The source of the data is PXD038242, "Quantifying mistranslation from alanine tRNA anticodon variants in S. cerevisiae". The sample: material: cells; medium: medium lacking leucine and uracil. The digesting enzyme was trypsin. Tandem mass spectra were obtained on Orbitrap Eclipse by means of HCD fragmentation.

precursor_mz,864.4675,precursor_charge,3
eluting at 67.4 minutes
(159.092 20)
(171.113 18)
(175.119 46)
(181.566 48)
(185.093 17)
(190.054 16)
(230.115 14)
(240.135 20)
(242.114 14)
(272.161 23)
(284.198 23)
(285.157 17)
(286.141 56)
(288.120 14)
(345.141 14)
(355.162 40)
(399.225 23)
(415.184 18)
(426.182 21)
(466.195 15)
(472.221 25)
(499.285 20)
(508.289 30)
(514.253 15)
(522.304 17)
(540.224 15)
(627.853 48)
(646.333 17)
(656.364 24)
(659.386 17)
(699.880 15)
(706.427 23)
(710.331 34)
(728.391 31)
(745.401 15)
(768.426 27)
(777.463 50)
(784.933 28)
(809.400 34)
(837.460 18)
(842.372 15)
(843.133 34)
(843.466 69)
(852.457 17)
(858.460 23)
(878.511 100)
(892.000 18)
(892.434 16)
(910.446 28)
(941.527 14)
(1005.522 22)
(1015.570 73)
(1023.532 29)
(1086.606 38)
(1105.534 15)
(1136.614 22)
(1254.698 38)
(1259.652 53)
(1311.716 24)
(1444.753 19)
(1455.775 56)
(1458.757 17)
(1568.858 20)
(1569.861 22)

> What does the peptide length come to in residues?
The peptide is 24 residues long.

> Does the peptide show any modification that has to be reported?
Yes. To report: acetylation on the N-terminus, oxidation on M1 and acetylation on K5.

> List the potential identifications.
(ac)-M(ox)VHNK(ac)VTIIGSGPAAHTAAIYLAR
Match probability: 99%

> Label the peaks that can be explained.
175.12 [y1], 522.30 [y4], 706.43 [y6], 777.46 [y7], 878.51 [y8], 1015.57 [y9], 508.29 [y9^2], 1086.61 [y10], 1254.70 [y12], 627.85 [y12^2], 1311.72 [y13], 656.36 [y13^2], 699.88 [y14^2], 1455.78 [y15], 728.39 [y15^2], 1568.86 [y16], 784.93 [y16^2], 892.00 [y18^2], 941.53 [y19^2], 768.43 [y22^3], 190.05 [b1], 426.18 [b3], 540.22 [b4], 710.33 [b5], 809.40 [b6], 910.45 [b7], 1023.53 [b8], 1136.61 [b9], 499.29 [y9-H2O^2], 646.33 [b5-CH4SO], 745.40 [b6-CH4SO], 892.43 [b7-H2O], 1005.52 [b8-H2O], 843.13 [p-CH4SO^3], 858.46 [p-H2O^3], 171.11 [internal IG], 240.14 [internal PAA], 242.11 [internal SGP], 284.20 [internal IIG], 285.16 [internal NK(ac)], 843.47 [p-CH4SO^3 13C], 1569.86 [y16 13C]